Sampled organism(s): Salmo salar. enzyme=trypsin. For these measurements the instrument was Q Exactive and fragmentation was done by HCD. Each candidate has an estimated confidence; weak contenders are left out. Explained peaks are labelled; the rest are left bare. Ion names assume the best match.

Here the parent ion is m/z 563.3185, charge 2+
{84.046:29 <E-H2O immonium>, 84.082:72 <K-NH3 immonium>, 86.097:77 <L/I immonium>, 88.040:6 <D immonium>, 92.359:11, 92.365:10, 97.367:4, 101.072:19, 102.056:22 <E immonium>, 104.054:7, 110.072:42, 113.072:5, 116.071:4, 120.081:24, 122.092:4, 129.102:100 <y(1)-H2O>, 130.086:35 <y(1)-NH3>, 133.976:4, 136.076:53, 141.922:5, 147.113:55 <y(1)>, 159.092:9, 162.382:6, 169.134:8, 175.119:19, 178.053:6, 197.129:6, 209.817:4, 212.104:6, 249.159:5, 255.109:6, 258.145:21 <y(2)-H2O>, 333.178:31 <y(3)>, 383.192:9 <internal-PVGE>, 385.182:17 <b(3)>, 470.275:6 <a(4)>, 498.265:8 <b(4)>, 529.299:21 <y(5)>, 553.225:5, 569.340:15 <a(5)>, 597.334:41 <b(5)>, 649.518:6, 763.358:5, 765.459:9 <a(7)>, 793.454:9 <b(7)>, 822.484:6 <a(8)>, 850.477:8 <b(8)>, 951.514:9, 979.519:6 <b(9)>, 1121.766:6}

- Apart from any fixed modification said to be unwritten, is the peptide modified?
  Yes, namely acetylation on the N-terminus.

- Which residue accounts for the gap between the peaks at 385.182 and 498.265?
  The distance between the peaks is 113.083, which fits the residue mass of leucine or isoleucine (L/I), 113.084.

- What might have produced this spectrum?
  (ac)-ADRIVPVGEK
P(correct): 99%

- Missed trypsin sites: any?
  Count: 1. Location: after R3.

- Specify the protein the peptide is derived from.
  ATP synthase subunit f, mitochondrial (ATPK, C0H7D0), residues 66 to 75 (not unique: other genes encoding it, 3).

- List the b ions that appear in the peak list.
  b3, b4, b5, b7, b8 and b9.